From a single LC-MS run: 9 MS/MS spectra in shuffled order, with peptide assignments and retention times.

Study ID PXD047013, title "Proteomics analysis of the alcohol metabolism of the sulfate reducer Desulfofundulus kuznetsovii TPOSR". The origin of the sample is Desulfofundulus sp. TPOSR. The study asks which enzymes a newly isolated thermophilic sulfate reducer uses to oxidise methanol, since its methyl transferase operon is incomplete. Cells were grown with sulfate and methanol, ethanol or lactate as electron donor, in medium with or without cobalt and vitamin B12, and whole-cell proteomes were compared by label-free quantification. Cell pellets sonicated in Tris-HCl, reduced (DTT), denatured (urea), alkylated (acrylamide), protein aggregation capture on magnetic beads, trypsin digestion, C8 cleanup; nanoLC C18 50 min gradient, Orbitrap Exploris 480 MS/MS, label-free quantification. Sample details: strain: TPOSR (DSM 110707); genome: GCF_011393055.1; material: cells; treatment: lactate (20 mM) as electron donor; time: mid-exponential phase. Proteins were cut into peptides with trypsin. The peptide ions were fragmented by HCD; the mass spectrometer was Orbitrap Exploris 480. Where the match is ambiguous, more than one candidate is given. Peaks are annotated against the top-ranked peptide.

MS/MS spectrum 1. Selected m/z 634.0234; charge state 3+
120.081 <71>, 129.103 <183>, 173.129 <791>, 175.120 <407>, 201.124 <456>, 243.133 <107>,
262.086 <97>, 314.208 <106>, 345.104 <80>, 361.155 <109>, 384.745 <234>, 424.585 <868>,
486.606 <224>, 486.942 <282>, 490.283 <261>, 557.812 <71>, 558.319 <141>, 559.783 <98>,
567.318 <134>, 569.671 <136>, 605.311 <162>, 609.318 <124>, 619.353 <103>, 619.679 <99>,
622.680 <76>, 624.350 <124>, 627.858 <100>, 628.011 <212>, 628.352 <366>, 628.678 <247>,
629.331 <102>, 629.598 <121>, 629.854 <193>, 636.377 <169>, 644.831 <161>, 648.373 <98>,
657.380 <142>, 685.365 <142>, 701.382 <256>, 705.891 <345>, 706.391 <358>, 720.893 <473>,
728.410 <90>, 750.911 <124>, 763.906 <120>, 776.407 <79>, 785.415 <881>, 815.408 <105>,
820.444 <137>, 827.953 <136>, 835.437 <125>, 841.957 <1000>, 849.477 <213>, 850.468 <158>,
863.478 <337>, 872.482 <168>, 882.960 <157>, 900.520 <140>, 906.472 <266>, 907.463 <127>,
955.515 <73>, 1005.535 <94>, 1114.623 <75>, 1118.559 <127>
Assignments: {"175.120": "y1", "490.283": "y4", "605.311": "y5", "558.319": "y10++", "636.377": "y11++", "850.468": "y15++", "567.318": "y15+++", "201.124": "b2", "314.208": "b3", "785.415": "b7", "955.515": "b9", "648.373": "b12++", "705.891": "b13++", "827.953": "b15++", "863.478": "b16++", "815.408": "y7-NH3", "627.858": "y11-NH3++", "685.365": "y12-NH3++", "720.893": "y13-NH3++", "841.957": "y15-NH3++", "173.129": "a2", "628.011": "precursor-H2O+++", "628.352": "precursor-NH3+++", "243.133": "int. LE", "706.391": "b13++ 13C"}
Rank 1: SLLEADRVALARDLMAR [99%]
Recorded at 32.4 min

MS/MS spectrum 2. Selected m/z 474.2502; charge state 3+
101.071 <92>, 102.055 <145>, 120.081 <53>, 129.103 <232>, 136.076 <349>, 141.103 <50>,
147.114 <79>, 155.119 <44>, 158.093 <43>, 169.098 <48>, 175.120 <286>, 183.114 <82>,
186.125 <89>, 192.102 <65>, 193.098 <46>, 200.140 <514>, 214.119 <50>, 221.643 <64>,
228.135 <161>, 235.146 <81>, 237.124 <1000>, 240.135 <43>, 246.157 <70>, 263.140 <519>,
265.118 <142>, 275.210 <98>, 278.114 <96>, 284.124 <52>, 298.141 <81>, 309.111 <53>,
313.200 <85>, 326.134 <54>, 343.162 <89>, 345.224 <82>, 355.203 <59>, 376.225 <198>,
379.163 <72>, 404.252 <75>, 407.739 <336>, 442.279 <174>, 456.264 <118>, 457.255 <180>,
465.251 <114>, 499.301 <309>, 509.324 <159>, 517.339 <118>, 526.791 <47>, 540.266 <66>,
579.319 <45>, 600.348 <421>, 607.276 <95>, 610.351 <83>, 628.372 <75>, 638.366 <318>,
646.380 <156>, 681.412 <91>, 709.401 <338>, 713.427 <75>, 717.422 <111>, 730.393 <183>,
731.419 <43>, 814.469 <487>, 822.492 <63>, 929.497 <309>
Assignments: {"147.114": "y1", "275.210": "y2", "404.252": "y3", "517.339": "y4", "646.380": "y5", "717.422": "y6", "814.469": "y7", "407.739": "y7++", "929.497": "y8", "465.251": "y8++", "265.118": "b2", "379.163": "b3", "607.276": "b5", "129.103": "y1-H2O", "628.372": "y5-H2O", "237.124": "a2", "284.124": "int. DPA", "298.141": "int. PAE", "343.162": "int. NID", "540.266": "int. PAEIE", "102.055": "Imm-E", "136.076": "Imm-Y"}
Rank 1: TYNIDPAEIEKK [99%]
Recorded at 20.7 min

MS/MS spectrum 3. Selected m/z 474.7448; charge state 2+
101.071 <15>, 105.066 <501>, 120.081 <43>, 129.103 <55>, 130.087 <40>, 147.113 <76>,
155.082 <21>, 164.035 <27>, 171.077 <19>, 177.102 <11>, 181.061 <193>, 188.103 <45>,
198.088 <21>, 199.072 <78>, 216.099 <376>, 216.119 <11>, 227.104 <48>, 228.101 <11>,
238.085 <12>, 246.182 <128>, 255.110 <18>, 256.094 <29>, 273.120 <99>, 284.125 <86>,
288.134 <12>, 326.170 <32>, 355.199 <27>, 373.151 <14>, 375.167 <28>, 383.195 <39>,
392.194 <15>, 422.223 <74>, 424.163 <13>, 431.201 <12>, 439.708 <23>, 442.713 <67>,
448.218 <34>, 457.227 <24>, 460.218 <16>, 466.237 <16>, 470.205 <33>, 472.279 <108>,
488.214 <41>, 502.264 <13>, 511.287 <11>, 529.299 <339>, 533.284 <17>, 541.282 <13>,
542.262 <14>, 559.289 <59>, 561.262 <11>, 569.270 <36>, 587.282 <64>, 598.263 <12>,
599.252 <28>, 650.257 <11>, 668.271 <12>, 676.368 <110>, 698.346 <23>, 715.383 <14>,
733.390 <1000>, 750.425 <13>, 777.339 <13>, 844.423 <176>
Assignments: {"147.113": "y1", "246.182": "y2", "472.279": "y4", "529.299": "y5", "676.368": "y6", "733.390": "y7", "216.099": "b2", "273.120": "b3", "129.103": "y1-H2O", "130.087": "y1-NH3", "511.287": "y5-H2O", "715.383": "y7-H2O", "844.423": "y8-NH3", "422.223": "y8-H2O++", "198.088": "b2-H2O", "199.072": "b2-NH3", "255.110": "b3-H2O", "256.094": "b3-NH3", "188.103": "a2", "155.082": "int. GP", "227.104": "int. PE", "284.125": "int. GPE", "326.170": "int. PEV", "383.195": "int. GPEV", "101.071": "Imm-Q", "120.081": "Imm-F"}
Rank 1: SQGFGPEVK [99%]
Recorded at 15.2 min

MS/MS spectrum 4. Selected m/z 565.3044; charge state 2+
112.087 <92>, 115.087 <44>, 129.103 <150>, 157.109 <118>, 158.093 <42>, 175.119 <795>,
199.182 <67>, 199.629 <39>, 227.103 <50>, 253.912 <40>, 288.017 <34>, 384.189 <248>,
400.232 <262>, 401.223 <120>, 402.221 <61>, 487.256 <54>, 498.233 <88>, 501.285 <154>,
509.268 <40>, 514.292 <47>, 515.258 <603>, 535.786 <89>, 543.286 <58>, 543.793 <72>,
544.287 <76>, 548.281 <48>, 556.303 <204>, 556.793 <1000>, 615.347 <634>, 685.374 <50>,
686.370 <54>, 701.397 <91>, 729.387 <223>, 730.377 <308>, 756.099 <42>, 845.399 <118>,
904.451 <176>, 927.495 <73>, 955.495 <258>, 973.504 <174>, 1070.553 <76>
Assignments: {"175.119": "y1", "514.292": "y4", "615.347": "y5", "730.377": "y6", "845.399": "y7", "973.504": "y8", "487.256": "y8++", "400.232": "b3", "515.258": "b4", "729.387": "b6", "955.495": "b8", "157.109": "y1-H2O", "158.093": "y1-NH3", "384.189": "y3-NH3", "498.233": "b4-NH3", "701.397": "a6", "927.495": "a8", "556.303": "precursor-H2O++", "556.793": "precursor-NH3++", "227.103": "int. PE", "112.087": "Imm-R-NH3"}
Rank 1: RKDDTLPER [99%]
Recorded at 8.0 min

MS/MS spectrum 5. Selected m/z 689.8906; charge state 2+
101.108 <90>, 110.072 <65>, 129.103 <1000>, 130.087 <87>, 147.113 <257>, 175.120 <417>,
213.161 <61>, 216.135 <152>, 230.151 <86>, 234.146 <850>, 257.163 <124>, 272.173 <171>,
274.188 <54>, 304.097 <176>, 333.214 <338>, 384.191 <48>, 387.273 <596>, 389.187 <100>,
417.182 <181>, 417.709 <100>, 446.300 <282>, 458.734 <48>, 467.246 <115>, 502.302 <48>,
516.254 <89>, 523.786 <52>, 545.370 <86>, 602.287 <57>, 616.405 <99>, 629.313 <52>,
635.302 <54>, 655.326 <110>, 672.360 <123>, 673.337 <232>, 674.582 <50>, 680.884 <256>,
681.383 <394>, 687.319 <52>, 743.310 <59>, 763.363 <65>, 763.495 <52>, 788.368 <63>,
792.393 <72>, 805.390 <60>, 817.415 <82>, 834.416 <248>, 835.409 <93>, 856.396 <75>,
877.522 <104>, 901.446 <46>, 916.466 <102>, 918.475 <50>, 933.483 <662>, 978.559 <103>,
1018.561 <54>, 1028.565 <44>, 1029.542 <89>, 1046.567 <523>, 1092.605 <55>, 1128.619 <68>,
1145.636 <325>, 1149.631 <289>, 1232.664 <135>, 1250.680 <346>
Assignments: {"147.113": "y1", "234.146": "y2", "333.214": "y3", "446.300": "y4", "545.370": "y5", "616.405": "y6", "877.522": "y8", "978.559": "y9", "1092.605": "y10", "1149.631": "y11", "1250.680": "y12", "230.151": "b2", "834.416": "b8", "417.709": "b8++", "933.483": "b9", "467.246": "b9++", "1046.567": "b10", "523.786": "b10++", "1145.636": "b11", "1232.664": "b12", "129.103": "y1-H2O", "130.087": "y1-NH3", "216.135": "y2-H2O", "384.191": "b4-NH3", "916.466": "b9-NH3", "458.734": "b9-NH3++", "1028.565": "b10-H2O", "1029.542": "b10-NH3", "1128.619": "b11-NH3", "101.108": "a1", "680.884": "precursor-H2O++", "681.383": "precursor-NH3++", "213.161": "int. VL"}
Rank 1: KTGNTNFAVLVSK [99%]
Recorded at 20.5 min

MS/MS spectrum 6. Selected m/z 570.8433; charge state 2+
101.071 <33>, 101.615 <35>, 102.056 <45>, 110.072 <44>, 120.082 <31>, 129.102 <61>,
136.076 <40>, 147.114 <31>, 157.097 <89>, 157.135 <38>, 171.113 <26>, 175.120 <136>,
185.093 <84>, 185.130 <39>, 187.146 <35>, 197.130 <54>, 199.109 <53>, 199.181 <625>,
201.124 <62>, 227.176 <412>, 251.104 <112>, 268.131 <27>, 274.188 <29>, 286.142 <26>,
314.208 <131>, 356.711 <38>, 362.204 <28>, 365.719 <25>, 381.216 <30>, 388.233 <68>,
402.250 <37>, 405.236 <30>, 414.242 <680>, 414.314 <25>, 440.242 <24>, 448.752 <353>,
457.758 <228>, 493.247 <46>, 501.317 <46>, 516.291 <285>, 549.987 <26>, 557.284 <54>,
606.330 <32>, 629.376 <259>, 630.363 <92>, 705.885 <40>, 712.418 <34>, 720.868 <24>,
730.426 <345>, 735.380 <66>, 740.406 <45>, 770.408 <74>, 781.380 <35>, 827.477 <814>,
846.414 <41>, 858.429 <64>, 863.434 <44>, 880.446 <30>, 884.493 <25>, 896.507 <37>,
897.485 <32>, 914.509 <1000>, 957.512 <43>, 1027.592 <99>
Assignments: {"175.120": "y1", "274.188": "y2", "402.250": "y3", "516.291": "y4", "629.376": "y5", "730.426": "y6", "365.719": "y6++", "827.477": "y7", "414.242": "y7++", "914.509": "y8", "457.758": "y8++", "1027.592": "y9", "227.176": "b2", "314.208": "b3", "712.418": "y6-H2O", "356.711": "y6-H2O++", "405.236": "y7-H2O++", "896.507": "y8-H2O", "897.485": "y8-NH3", "448.752": "y8-H2O++", "199.181": "a2", "157.097": "int. SP-CO", "171.113": "int. PT-CO", "185.093": "int. SP", "199.109": "int. PT", "201.124": "int. LS", "268.131": "int. SPT-H2O", "286.142": "int. SPT", "101.071": "Imm-Q"}
Rank 1: LLSPTLNQVR [99%]
Probably co-isolated: DYQELMNTK, 2+, precursor 571.27. Ions: y1 147.114, y3 362.204, y4 493.247, y5 606.330, y7 863.434
Recorded at 22.7 min

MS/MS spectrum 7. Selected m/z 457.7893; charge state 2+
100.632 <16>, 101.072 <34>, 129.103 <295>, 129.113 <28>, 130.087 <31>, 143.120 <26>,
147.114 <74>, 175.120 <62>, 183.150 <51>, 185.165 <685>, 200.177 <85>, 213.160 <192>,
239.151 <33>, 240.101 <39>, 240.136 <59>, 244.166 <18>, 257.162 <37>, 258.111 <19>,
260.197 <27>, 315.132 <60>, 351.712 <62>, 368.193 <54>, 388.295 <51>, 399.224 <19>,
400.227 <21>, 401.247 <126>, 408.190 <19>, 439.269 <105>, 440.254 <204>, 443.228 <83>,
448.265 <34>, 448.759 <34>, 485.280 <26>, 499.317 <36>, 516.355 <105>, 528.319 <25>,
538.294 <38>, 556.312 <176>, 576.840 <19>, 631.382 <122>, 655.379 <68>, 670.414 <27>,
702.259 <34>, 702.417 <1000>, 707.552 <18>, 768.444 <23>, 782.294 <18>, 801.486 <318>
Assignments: {"147.114": "y1", "260.197": "y2", "388.295": "y3", "516.355": "y4", "631.382": "y5", "702.417": "y6", "351.712": "y6++", "801.486": "y7", "401.247": "y7++", "213.160": "b2", "399.224": "b4", "655.379": "b6", "129.103": "y1-H2O", "130.087": "y1-NH3", "499.317": "y4-NH3", "185.165": "a2", "257.162": "int. QK", "315.132": "int. ADQ", "443.228": "int. ADQK", "101.072": "Imm-Q"}
Rank 1: IVADQKIK [99%]
Recorded at 8.9 min

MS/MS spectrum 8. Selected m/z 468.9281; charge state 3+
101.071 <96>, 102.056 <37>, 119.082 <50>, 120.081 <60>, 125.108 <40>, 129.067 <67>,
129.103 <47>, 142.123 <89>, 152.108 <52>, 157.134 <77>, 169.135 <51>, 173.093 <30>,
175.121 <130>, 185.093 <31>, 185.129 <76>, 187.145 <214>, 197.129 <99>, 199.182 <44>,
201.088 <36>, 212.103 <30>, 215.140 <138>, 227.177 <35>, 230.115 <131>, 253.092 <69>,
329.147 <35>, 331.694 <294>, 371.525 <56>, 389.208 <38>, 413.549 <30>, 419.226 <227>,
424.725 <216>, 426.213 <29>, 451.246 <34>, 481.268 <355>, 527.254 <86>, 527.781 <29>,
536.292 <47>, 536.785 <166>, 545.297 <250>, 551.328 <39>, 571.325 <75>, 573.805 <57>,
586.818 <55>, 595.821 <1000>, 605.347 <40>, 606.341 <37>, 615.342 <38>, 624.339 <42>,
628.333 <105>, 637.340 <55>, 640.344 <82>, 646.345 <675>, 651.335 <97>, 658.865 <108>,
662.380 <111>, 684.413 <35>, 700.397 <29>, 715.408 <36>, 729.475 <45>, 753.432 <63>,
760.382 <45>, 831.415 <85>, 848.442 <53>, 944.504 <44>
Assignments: {"175.121": "y1", "662.380": "y5", "331.694": "y5++", "389.208": "y6++", "848.442": "y7", "424.725": "y7++", "481.268": "y8++", "545.297": "y9++", "595.821": "y10++", "646.345": "y11++", "215.140": "b2", "760.382": "y6-NH3", "831.415": "y7-NH3", "944.504": "y8-NH3", "536.292": "y9-H2O++", "536.785": "y9-NH3++", "586.818": "y10-H2O++", "637.340": "y11-H2O++", "197.129": "b2-H2O", "187.145": "a2", "157.134": "int. IA-CO", "185.129": "int. IA", "212.103": "int. TQ-H2O", "230.115": "int. TQ", "101.071": "Imm-Q"}
Rank 1: LTTQIADSIMRR [99%]
Recorded at 24.3 min

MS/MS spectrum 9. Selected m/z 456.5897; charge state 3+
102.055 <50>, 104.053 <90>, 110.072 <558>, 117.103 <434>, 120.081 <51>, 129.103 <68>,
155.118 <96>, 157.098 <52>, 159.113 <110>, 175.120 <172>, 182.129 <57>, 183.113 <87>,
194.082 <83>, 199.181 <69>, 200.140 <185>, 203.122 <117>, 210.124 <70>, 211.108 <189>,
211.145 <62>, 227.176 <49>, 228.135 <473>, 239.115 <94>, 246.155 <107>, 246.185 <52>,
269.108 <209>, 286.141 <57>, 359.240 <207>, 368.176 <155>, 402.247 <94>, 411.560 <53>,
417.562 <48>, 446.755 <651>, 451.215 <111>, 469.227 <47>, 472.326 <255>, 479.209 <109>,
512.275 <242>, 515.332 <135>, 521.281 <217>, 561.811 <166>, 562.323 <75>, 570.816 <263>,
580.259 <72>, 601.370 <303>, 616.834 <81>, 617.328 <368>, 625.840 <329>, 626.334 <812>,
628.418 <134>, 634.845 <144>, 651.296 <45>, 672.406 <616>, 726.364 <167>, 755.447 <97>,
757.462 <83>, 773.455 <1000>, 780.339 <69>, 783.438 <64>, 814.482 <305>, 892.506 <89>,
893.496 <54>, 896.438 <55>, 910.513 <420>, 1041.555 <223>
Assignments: {"175.120": "y1", "246.155": "y2", "359.240": "y3", "472.326": "y4", "601.370": "y5", "672.406": "y6", "773.455": "y7", "910.513": "y8", "1041.555": "y9", "521.281": "y9++", "570.816": "y10++", "634.845": "y11++", "228.135": "b2", "896.438": "b8", "755.447": "y7-H2O", "892.506": "y8-H2O", "446.755": "y8-H2O++", "512.275": "y9-H2O++", "625.840": "y11-H2O++", "626.334": "y11-NH3++", "210.124": "b2-H2O", "211.108": "b2-NH3", "200.140": "a2", "199.181": "int. IL-CO", "227.176": "int. IL", "239.115": "int. HT", "269.108": "int. MH", "368.176": "int. VMH", "469.227": "int. VMHT", "102.055": "Imm-E", "104.053": "Imm-M", "110.072": "Imm-H"}
Rank 1: VQVMHTAEILAR [99%]
Recorded at 21.6 min